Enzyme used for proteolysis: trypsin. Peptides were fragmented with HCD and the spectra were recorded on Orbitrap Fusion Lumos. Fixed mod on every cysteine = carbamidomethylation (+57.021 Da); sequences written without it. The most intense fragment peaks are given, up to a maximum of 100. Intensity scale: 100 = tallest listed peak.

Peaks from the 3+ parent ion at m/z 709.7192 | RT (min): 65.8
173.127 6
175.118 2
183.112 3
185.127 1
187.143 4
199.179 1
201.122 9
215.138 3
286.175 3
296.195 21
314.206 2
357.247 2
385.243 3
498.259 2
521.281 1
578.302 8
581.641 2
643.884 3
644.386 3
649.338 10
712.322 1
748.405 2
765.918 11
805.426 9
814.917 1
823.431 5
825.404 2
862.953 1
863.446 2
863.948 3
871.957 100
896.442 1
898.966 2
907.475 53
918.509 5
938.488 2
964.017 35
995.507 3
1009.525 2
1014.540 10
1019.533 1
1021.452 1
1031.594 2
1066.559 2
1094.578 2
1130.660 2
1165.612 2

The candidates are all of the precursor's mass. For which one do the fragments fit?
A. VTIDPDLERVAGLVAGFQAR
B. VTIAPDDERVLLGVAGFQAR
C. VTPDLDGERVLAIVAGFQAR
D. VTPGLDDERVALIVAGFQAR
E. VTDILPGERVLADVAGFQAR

Candidate B. Matched b and y ions per candidate: 11 for A, 19 for B, 8 for C, 8 for D and 9 for E.

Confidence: firm, 99%
Annotated peaks: y1 175.118; y4 521.281; y5 578.302; y6 649.338; y7 748.405; y8 805.426; y9 918.509; y10 1031.594; y11 1130.660; y12^2+ 643.884; y14^2+ 765.918; y15^2+ 823.431; y16^2+ 871.957; y17^2+ 907.475; y18^2+ 964.017; y19^2+ 1014.540; b2 201.122; b3 314.206; b4 385.243; y15-NH3^2+ 814.917; y16-H2O^2+ 862.953; y16-NH3^2+ 863.446; y17-NH3^2+ 898.966; b2-H2O 183.112; b3-H2O 296.195; a2 173.127; a4 357.247; internal IA 185.127; internal TI-CO 187.143; internal TI 215.138; internal TIA 286.175; internal PDDERV 712.322; y12^2+ iso1 644.386; y16-NH3^2+ iso1 863.948